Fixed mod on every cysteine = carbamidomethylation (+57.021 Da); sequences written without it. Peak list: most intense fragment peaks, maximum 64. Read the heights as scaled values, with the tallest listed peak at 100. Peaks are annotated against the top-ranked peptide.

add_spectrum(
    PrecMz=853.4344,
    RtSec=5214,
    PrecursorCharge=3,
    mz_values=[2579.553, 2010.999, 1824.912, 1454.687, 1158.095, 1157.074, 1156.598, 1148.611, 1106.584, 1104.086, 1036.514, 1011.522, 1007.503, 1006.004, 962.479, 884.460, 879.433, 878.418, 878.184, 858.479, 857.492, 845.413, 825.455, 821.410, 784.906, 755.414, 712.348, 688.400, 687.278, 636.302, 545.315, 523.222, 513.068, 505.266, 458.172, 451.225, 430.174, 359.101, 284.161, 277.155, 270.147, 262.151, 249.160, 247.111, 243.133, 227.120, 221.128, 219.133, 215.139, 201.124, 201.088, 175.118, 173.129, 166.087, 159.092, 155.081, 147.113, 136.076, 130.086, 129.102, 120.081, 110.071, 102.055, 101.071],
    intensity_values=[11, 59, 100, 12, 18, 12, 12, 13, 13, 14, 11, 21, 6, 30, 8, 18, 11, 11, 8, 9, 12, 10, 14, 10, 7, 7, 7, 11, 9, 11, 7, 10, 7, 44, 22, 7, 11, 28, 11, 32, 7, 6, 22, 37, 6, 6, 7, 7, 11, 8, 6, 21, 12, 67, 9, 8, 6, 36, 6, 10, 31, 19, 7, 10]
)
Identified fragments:
mz,ion
1824.912,y16
2010.999,y18
247.111,b2
1006.004,y18²⁺
175.118,y1
1011.522,y8
110.071,Imm-H
884.460,y15²⁺
825.455,y7
1156.598,y21²⁺
1454.687,y12
878.418,b9
284.161,b3-CH4SO
688.400,y6
159.092,Imm-W
451.225,internal-HDVV
262.151,y2
Candidates, best first: {"VM[+15.9949]TSLSVGSLLDDNVWHDVVISR": "99%"}
Formula: C111H180N30O37S | Calculated mass: 2557.2846 Da | Mass error: -1.3 ppm | Explained intensity: 38% | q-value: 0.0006

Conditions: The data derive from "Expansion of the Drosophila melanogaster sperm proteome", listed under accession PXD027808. This one is from Drosophila melanogaster. Proteomic analysis of sperm isolated from seminal vesicles of Drosophila melanogaster males to expand the sperm proteome. Sperm came from 7-day-old virgin and mated males, about 300 males pooled per replicate, with two biological replicates per condition planned. Experimental condition: strain: w1118; material: sperm from seminal vesicles; time: 7 days old; medium: cornmeal medium. Digestion: trypsin. Spectra from Q Exactive.